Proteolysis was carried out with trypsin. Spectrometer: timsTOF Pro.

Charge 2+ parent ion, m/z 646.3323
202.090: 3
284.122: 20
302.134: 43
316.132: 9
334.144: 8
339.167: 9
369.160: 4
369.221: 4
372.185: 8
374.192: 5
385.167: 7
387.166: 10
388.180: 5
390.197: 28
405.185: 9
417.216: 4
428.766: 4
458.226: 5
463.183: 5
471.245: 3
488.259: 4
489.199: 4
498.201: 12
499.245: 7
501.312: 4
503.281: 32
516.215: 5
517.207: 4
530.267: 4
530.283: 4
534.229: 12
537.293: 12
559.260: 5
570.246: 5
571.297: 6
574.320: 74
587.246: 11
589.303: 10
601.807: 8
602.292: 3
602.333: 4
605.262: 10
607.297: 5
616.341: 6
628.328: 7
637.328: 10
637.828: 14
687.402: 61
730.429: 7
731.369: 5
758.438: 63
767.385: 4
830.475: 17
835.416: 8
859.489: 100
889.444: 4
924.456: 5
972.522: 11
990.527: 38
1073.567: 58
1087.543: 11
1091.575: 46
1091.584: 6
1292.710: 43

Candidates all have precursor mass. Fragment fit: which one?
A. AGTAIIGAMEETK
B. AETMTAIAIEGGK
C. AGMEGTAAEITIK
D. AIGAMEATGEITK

Best fit: B
Series b and y, matched ions: 0 for A, 10 for B, 0 for C and 0 for D.

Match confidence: 99%
Explained peaks: b3-H2O 284.122, b3 302.134, TMT-H2O internal 316.132, TMT internal 334.144, y4-H2O 372.185, y4 390.197, MTAI internal 417.216, ETMT internal 463.183, y5 503.281, b5-H2O 516.215, y6 574.320, b6-H2O 587.246, y12-H2O²⁺ 601.807, y12-NH3²⁺ 602.292, b6 605.262, p-H2O²⁺ 637.328, p-H2O²⁺+i 637.828, y7 687.402, y8 758.438, y9 859.489, y10-H2O 972.522, y10 990.527, y11-H2O 1073.567, y11 1091.575